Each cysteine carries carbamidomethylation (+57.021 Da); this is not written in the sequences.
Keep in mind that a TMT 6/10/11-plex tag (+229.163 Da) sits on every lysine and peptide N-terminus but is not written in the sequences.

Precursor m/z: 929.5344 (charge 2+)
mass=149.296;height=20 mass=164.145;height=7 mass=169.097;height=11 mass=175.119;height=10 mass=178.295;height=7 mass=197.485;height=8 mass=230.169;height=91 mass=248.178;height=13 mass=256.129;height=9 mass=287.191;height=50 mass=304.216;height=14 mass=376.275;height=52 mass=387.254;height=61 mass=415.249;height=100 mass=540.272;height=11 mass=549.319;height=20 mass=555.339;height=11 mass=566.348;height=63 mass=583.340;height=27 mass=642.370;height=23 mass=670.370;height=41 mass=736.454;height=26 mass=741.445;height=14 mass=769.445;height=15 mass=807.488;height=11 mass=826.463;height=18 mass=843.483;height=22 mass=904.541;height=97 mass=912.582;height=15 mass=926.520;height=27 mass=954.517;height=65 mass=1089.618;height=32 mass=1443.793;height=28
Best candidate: GQPASVGQPAGIW(+3.99)K (confidence 90%)
Modified residues: oxidation to kynurenine on W13
Formula: C78[13C]8H138N20[15N]2O23
Theoretical neutral mass: 1857.0514 Da
Intensity explained: 86%
Species: Mus musculus
Measured neutral mass: 1857.054 Da
Explained peaks:
mass=149.296;height=20[?] mass=164.145;height=7[?] mass=169.097;height=11[int(PA)] mass=175.119;height=10[?] mass=178.295;height=7[?] mass=197.485;height=8[?] mass=230.169;height=91[intact tag] mass=248.178;height=13[?] mass=256.129;height=9[int(PAS)] mass=287.191;height=50[b1] mass=304.216;height=14[?] mass=376.275;height=52[y1] mass=387.254;height=61[a2] mass=415.249;height=100[b2] mass=540.272;height=11[int(PASVGQ)] mass=549.319;height=20[y2-NH3] mass=555.339;height=11[a4] mass=566.348;height=63[y2] mass=583.340;height=27[b4] mass=642.370;height=23[?] mass=670.370;height=41[b5] mass=736.454;height=26[y4] mass=741.445;height=14[a6] mass=769.445;height=15[b6] mass=807.488;height=11[y5] mass=826.463;height=18[b7] mass=843.483;height=22[?] mass=904.541;height=97[y6] mass=912.582;height=15[?] mass=926.520;height=27[a8] mass=954.517;height=65[b8] mass=1089.618;height=32[y8] mass=1443.793;height=28[y12]

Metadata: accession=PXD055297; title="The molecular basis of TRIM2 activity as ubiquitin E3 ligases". The study covers Homo sapiens and Mus musculus. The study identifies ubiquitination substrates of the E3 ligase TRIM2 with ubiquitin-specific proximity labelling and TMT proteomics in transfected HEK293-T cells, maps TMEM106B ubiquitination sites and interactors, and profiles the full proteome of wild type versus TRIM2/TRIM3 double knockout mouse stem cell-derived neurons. Sample conditions: method: TMT isobaric labelling, high pH reversed-phase fractionation, nanoLC-MS/MS DDA; fraction: fraction 3. The protease here was trypsin. Frag. method: HCD.